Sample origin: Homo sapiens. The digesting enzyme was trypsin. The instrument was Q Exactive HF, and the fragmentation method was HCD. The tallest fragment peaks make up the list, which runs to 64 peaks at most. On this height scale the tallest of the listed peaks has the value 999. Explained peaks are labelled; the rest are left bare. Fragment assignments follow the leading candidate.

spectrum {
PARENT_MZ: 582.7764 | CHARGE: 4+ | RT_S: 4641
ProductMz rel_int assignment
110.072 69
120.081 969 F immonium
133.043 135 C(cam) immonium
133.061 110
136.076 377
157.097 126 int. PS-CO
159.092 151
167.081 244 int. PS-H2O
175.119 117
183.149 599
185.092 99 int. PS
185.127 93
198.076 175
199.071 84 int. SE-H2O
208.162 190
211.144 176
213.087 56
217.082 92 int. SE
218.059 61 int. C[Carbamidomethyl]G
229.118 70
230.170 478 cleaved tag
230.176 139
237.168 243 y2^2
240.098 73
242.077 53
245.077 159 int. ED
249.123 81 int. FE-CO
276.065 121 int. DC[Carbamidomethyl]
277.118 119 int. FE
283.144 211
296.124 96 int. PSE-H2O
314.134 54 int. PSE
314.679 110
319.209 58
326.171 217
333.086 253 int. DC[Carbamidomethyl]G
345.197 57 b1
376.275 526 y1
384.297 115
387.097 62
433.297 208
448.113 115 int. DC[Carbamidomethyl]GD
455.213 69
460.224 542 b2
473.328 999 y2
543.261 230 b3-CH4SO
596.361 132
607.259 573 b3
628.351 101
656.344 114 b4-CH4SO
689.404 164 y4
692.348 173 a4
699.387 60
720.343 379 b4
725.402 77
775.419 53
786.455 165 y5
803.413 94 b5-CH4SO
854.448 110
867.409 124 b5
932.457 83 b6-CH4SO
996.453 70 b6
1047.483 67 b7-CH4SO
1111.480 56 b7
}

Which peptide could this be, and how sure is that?
[TMT6plex]-DDM[Oxidation]IFEDC[Carbamidomethyl]GDVPSEPK[TMT6plex] 0.99